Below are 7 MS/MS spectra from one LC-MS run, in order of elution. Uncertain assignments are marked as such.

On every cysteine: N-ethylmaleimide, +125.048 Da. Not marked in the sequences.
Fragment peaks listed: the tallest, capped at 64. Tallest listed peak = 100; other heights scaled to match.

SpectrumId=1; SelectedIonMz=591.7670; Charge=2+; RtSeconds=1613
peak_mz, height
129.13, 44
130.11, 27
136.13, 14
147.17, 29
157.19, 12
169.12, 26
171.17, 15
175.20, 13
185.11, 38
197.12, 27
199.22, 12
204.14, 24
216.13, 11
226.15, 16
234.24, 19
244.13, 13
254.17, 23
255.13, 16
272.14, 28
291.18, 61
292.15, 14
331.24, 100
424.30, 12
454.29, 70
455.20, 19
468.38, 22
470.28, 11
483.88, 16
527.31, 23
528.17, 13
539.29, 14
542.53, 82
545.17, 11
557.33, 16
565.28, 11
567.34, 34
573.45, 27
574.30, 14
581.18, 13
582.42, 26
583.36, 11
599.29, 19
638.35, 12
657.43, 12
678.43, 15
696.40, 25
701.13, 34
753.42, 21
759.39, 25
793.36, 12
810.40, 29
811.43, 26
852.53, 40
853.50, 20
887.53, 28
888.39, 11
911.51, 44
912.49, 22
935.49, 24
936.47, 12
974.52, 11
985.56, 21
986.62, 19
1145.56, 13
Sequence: (ac)-DNTNEIYSGK - tentative
Ion assignments:
| m/z | ion |
|---|---|
| 129.13 | y1-H2O |
| 136.13 | imm(Y) |
| 147.17 | y1 |
| 204.14 | y2 |
| 244.13 | a2 |
| 254.17 | b2-H2O |
| 272.14 | b2 |
| 291.18 | y3 |
| 454.29 | y4 |
| 455.20 | y4 isotope |
| 470.28 | b4-NH3 |
| 567.34 | y5 |
| 599.29 | b5-NH3 |
| 678.43 | y6-H2O |
| 696.40 | y6 |
| 810.40 | y7 |
| 911.51 | y8 |
| 912.49 | y8 isotope |

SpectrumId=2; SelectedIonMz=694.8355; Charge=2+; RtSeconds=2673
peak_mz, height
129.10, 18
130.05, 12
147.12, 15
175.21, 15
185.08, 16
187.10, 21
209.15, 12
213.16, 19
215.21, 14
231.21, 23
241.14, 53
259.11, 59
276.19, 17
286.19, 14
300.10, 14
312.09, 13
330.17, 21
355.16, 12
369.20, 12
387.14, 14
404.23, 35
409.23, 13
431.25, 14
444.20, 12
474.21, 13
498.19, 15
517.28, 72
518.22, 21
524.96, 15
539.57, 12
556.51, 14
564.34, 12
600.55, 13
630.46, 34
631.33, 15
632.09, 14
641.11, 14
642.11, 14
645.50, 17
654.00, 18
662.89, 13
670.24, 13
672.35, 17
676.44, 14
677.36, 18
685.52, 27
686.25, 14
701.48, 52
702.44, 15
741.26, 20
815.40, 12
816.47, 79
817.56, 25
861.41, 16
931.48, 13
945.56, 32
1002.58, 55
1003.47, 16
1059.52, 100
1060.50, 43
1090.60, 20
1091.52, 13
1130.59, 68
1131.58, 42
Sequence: (ac)-TDAGGEDAILQTR - fair
Ion assignments:
| m/z | ion |
|---|---|
| 175.21 | y1 |
| 231.21 | a2 |
| 241.14 | b2-H2O |
| 259.11 | b2 |
| 276.19 | y2 |
| 312.09 | b3-H2O |
| 330.17 | b3 |
| 369.20 | b4-H2O |
| 387.14 | b4 |
| 404.23 | y3 |
| 444.20 | b5 |
| 517.28 | y4 |
| 518.22 | y4 isotope |
| 630.46 | y5 |
| 631.33 | y5 isotope |
| 670.24 | b7-H2O |
| 701.48 | y6 |
| 702.44 | y6 isotope |
| 741.26 | b8-H2O |
| 816.47 | y7 |
| 817.56 | y7 isotope |
| 945.56 | y8 |
| 1002.58 | y9 |
| 1003.47 | y9 isotope |
| 1059.52 | y10 |
| 1060.50 | y10 isotope |
| 1130.59 | y11 |
| 1131.58 | y11 isotope |

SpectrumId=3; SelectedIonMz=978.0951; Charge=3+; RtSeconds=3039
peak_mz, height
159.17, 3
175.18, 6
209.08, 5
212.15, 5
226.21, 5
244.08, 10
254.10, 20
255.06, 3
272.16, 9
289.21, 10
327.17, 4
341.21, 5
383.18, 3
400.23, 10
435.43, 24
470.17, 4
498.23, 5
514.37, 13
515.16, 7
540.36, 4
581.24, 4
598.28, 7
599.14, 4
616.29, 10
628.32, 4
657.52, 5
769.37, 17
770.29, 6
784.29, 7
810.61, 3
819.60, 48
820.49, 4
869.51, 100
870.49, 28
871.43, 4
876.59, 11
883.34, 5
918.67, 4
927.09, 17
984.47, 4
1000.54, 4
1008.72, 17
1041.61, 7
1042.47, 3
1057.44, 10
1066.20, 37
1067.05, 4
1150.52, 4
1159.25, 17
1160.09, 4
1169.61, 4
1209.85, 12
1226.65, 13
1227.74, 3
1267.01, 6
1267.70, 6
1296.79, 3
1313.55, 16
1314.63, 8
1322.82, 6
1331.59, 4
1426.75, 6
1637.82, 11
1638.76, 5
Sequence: (ac)-NDQDTWDYTNPNLSGQGDPGSNPNKR - fair
Ion assignments:
| m/z | ion |
|---|---|
| 159.17 | imm(W) |
| 175.18 | y1 |
| 244.08 | a2 |
| 254.10 | b2-H2O |
| 272.16 | b2 |
| 383.18 | b3-NH3 |
| 400.23 | b3 |
| 435.43 | y8(2+) |
| 498.23 | b4-NH3 |
| 514.37 | y4 |
| 598.28 | b5-H2O |
| 616.29 | b5 |
| 628.32 | y5 |
| 657.52 | y13(2+) |
| 784.29 | b6-H2O |
| 819.60 | y16(2+) |
| 869.51 | y8 |
| 870.49 | y8 isotope |
| 876.59 | y17(2+) |
| 927.09 | y18(2+) |
| 984.47 | y9 |
| 1008.72 | y19(2+) |
| 1041.61 | y10 |
| 1042.47 | y10 isotope |
| 1057.44 | y20-NH3(2+) or y20-H2O(2+) |
| 1066.20 | y20(2+) |
| 1159.25 | y21(2+) |
| 1169.61 | y11 |
| 1209.85 | y22(2+) |
| 1226.65 | y12 |
| 1227.74 | y12 isotope |
| 1267.01 | y23(2+) |
| 1313.55 | y13 |
| 1314.63 | y13 isotope |
| 1426.75 | y14 |
| 1637.82 | y16 |
| 1638.76 | y16 isotope |

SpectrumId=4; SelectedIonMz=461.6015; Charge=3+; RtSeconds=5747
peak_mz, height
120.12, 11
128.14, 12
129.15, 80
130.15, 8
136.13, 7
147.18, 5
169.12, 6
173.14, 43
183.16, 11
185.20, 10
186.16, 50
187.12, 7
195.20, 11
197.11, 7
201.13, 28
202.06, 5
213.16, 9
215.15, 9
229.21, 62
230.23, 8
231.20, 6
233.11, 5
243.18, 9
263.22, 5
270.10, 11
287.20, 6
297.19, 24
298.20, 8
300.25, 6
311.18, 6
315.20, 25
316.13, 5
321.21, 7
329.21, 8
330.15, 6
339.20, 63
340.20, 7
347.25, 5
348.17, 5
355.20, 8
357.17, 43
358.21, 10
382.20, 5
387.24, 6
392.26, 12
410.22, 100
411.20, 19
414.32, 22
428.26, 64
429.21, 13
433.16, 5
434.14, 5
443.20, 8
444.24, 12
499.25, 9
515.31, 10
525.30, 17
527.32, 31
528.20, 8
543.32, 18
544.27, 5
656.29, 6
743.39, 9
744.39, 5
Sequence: (ac)-LGGSAVISLEGKPL - good
Chemical formula: C62H107N15O20
Error: +0.7 ppm
Cleavages seen: 9 of 13
Ion assignments:
| m/z | ion |
|---|---|
| 128.14 | a1 |
| 185.20 | a2 |
| 195.20 | b2-H2O |
| 213.16 | b2 |
| 229.21 | y2 |
| 270.10 | b3 |
| 339.20 | b4-H2O or y3-H2O |
| 355.20 | b8-H2O(2+) |
| 357.17 | b4 |
| 358.21 | b4 isotope |
| 410.22 | b5-H2O |
| 411.20 | b5-H2O isotope |
| 414.32 | y4 |
| 428.26 | b5 |
| 429.21 | b5 isotope |
| 525.30 | y5-H2O |
| 527.32 | b6 |
| 528.20 | b6 isotope |
| 543.32 | y5 |
| 544.27 | y5 isotope |
| 743.39 | y7 |
| 744.39 | y7 isotope |

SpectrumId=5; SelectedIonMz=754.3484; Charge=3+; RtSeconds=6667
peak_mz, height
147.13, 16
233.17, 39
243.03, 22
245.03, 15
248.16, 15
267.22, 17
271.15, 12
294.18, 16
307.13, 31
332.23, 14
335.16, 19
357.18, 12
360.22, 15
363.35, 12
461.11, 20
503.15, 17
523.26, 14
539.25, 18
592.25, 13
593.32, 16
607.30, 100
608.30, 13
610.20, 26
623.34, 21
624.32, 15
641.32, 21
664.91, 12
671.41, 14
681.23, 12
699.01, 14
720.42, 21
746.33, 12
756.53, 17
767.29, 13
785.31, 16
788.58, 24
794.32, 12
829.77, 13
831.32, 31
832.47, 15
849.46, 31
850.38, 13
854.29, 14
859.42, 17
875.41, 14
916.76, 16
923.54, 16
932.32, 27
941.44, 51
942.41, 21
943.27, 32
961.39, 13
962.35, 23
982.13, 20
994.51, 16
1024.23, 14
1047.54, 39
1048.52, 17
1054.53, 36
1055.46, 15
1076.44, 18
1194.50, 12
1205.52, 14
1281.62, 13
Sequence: (ac)-EYFGAFGEIENIELPM(ox)DTK - good
Chemical formula: C102H149N21O35S
Error: -0.5 ppm
Cleavages seen: 12 of 18
Ion assignments:
| m/z | ion |
|---|---|
| 147.13 | y1 |
| 248.16 | y2 |
| 307.13 | a2 |
| 335.16 | b2 |
| 363.35 | y3 |
| 539.25 | b4 |
| 592.25 | b5-H2O |
| 593.32 | b10(2+) |
| 607.30 | y5 |
| 608.30 | y5 isotope |
| 610.20 | b5 |
| 641.32 | b11-H2O(2+) |
| 720.42 | y6 |
| 849.46 | y7 |
| 850.38 | y7 isotope |
| 943.27 | b8 |
| 1076.44 | y9 |
| 1205.52 | y10 |

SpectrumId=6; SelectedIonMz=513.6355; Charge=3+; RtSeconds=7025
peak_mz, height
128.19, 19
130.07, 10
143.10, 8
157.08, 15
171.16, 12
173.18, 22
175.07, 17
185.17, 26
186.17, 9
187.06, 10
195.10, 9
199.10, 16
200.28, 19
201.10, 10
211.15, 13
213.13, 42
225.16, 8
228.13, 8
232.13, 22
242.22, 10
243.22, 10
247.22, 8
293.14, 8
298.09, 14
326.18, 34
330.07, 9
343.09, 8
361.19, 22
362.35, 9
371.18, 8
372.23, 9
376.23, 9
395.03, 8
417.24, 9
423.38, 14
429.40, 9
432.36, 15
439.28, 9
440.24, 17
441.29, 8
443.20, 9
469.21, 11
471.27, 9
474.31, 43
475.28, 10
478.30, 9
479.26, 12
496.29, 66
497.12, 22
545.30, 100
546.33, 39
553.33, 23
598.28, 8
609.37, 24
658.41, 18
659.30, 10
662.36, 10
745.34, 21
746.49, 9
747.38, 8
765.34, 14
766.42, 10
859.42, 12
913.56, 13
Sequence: (ac)-LGLLGLANSLAIEGR - good
Chemical formula: C68H119N19O21
Error: +1.2 ppm
Cleavages seen: 13 of 14
Ion assignments:
| m/z | ion |
|---|---|
| 157.08 | y1-H2O |
| 175.07 | y1 |
| 195.10 | b2-H2O |
| 213.13 | b2 |
| 232.13 | y2 |
| 326.18 | b3 |
| 361.19 | y3 |
| 432.36 | b9-H2O(2+) |
| 439.28 | b4 |
| 474.31 | y4 |
| 475.28 | y4 isotope |
| 478.30 | b5-H2O |
| 496.29 | b5 |
| 497.12 | b5 isotope |
| 545.30 | y5 |
| 546.33 | y5 isotope |
| 609.37 | b6 |
| 658.41 | y6 |
| 659.30 | y6 isotope |
| 745.34 | y7 |
| 746.49 | y7 isotope |
| 859.42 | y8 |

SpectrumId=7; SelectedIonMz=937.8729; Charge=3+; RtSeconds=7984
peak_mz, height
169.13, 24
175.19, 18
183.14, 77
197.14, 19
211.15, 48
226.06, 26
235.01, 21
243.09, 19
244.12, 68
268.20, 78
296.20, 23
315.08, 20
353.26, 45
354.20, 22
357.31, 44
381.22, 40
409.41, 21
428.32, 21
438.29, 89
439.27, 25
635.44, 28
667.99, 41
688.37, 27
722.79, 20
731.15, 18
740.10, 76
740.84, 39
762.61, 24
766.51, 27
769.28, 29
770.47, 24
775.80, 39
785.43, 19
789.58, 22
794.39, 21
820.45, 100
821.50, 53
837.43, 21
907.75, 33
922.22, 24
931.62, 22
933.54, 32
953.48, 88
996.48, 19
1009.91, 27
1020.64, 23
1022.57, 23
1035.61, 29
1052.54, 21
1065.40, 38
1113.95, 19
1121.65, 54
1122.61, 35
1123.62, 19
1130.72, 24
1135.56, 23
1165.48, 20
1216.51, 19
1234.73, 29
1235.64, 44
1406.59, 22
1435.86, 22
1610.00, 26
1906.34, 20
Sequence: (+26)-ALGLGVEQLPVVFEDVVLHQATILPK - tentative
Ion assignments:
| m/z | ion |
|---|---|
| 183.14 | a2 |
| 211.15 | b2 |
| 244.12 | y2 |
| 268.20 | b3 |
| 353.26 | a4 |
| 357.31 | y3 |
| 381.22 | b4 |
| 438.29 | b5 |
| 439.27 | b5 isotope |
| 731.15 | b14-H2O(2+) |
| 740.10 | b14(2+) |
| 766.51 | a8 |
| 770.47 | y7 |
| 794.39 | b8 |
| 907.75 | y8 |
| 953.48 | y17(2+) or b18(2+) |
| 1009.91 | y18(2+) |
| 1020.64 | y9 |
| 1216.51 | y22(2+) |
| 1610.00 | y14 |

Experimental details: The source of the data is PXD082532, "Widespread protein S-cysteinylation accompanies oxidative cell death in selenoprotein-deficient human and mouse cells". Organisms in this study: Homo sapiens and Mus musculus. Recorded for this sample: extract: in-gel tryptic digest. Enzymatic digestion was performed using trypsin. The mass spectrometer used was Orbitrap Fusion Lumos, with HCD as the fragmentation method. The fragment scans are low resolution (about ±0.5 m/z).